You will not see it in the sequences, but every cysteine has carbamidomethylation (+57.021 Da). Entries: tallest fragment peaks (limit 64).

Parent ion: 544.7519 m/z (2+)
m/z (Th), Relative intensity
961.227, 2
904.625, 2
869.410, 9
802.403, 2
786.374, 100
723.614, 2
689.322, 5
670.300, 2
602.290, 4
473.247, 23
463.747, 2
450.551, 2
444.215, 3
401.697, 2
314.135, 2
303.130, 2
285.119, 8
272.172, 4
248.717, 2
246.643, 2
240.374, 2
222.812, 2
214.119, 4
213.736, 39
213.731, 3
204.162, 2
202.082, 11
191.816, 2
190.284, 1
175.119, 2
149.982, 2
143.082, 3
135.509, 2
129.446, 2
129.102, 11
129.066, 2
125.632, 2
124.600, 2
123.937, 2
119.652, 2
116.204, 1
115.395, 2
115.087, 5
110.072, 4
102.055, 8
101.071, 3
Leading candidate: NSTPSEPGSGR
Certainty: 99%
Chemical formula: C42H69N15O19 | Theoretical neutral mass: 1087.4894 Da | Error: -0.2 ppm | Source protein: Hepatoma-derived growth factor (HDGF, P51858) | Position in protein: 198-208 | Protein's organism: Homo sapiens | Neutral mass: 1087.489 Da | Order not fixed by the main ion series: N1-S2, P7-G10
Fragment ions:
102.055 → immonium E
175.119 → y(1)
202.082 → b(2)
285.119 → b(3)-H2O
303.130 → b(3)
314.135 → int(PSE)
444.215 → y(9)++
473.247 → y(5)
602.290 → y(6)
689.322 → y(7)
786.374 → y(8)
869.410 → y(9)-H2O

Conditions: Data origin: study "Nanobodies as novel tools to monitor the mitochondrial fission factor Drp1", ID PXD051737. The sample was prepared from Homo sapiens. Sample conditions: strain: HEK293; material: cell lysate pull-down (bound fraction); extract: nanotrap immunoprecipitation. The proteins underwent trypsin digestion. Measured on Q Exactive HF. Charge deconvolution was applied to those fragments whose charge was readable.